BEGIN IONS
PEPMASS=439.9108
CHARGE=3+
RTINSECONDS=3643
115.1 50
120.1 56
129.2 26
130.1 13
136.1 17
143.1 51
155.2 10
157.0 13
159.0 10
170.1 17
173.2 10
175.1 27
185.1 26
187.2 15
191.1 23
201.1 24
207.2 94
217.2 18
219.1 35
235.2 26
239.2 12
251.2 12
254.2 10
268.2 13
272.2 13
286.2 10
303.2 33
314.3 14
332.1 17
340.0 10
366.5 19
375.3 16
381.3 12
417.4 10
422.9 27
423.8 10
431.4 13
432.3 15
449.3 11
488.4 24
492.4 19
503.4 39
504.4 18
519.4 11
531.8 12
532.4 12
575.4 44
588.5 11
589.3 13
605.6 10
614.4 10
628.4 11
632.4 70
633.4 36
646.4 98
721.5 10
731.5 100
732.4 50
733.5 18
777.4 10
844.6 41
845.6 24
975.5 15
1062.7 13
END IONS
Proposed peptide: AALSMIVEAEKR
Confidence: 0.99
Modifications: none
Chemical formula: C56H100N16O18S
Theoretical neutral mass: 1316.7122 Da
Error: -1.3 ppm
Explained intensity: 45%
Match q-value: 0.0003
Observed mass: 1316.711 Da
Peak assignments: 115.1 = a2 | 143.1 = b2 | 175.1 = y1 | 286.2 = y2-NH3 | 303.2 = y2 | 366.5 = y6²⁺ | 422.9 = y7²⁺ | 432.3 = y3 | 488.4 = y8²⁺ | 503.4 = y4 | 504.4 = y4 isotope | 531.8 = y9²⁺ | 588.5 = y10²⁺ | 614.4 = y5-H2O | 632.4 = y5 | 633.4 = y5 isotope | 731.5 = y6 | 732.4 = y6 isotope | 844.6 = y7 | 845.6 = y7 isotope | 975.5 = y8 | 1062.7 = y9

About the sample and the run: Proteins were subjected to digestion with trypsin. Peptides were fragmented with HCD and the spectra were recorded on Orbitrap Fusion. Low-resolution MS/MS; allow 0.5 m/z on fragment masses.